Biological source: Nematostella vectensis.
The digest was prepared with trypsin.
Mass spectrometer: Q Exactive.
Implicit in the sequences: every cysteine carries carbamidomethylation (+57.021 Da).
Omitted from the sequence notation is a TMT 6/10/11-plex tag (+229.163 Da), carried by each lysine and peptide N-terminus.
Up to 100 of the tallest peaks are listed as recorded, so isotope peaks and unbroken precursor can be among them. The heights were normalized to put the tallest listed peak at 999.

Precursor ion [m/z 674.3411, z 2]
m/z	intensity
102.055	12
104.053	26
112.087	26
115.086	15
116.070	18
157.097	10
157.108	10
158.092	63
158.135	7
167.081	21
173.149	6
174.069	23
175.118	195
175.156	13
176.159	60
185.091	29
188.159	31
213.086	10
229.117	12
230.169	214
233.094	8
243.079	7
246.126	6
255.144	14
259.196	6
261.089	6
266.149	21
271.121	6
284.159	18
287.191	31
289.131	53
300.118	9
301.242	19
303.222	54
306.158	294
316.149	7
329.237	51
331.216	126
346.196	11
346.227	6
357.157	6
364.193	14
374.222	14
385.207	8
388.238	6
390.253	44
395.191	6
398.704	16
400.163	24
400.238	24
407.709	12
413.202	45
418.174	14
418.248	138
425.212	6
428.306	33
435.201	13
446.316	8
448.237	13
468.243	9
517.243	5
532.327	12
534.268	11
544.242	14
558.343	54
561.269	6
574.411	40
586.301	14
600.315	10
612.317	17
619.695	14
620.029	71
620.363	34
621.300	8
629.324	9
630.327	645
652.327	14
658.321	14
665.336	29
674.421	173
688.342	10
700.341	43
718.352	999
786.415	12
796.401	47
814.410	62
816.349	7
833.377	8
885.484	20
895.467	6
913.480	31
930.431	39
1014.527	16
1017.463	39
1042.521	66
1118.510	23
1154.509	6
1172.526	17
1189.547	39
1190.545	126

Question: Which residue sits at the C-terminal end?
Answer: Arginine [R].

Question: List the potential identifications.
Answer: {"TSPDPSVEMR": "99%"}

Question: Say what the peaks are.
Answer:
- 102.055: E immonium
- 104.053: M immonium
- 112.087: R-NH3 immonium
- 157.097: internal-SP-CO
- 157.108: y1-H2O
- 158.092: y1-NH3
- 167.081: internal-SP-H2O
- 175.118: y1
- 185.091: internal-SP
- 213.086: internal-PD
- 229.117: internal-VE
- 230.169: cleaved tag
- 233.094: internal-EM-CO
- 243.079: internal-EM-H2O
- 261.089: internal-EM
- 266.149: internal-PSV-H2O
- 284.159: internal-PSV
- 289.131: y2-NH3
- 300.118: internal-SPD
- 303.222: a1
- 306.158: y2
- 316.149: internal-SVE
- 331.216: b1
- 390.253: a2
- 400.238: b2-H2O
- 413.202: internal-PSVE
- 418.174: y3-NH3
- 418.248: b2
- 435.201: y3
- 517.243: y4-NH3
- 534.268: y4
- 544.242: internal-PSVEM
- 612.317: b4-H2O
- 621.300: y5
- 630.327: b4
- 665.336: parent-H2O++
- 700.341: y6-H2O
- 718.352: y6
- 786.415: a6
- 796.401: b6-H2O
- 814.410: b6
- 816.349: y7-NH3
- 833.377: y7
- 885.484: a7
- 895.467: b7-H2O
- 913.480: b7
- 930.431: y8
- 1014.527: a8
- 1017.463: y9
- 1042.521: b8

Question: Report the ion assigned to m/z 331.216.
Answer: The peak at m/z 331.216 is assigned to b1, which represents the first residue (T), charge 1+.

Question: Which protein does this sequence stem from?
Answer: Peptidase S1 domain-containing protein (NEMVEDRAFT_v1g109239, A7S8Y5), residues 65 to 74.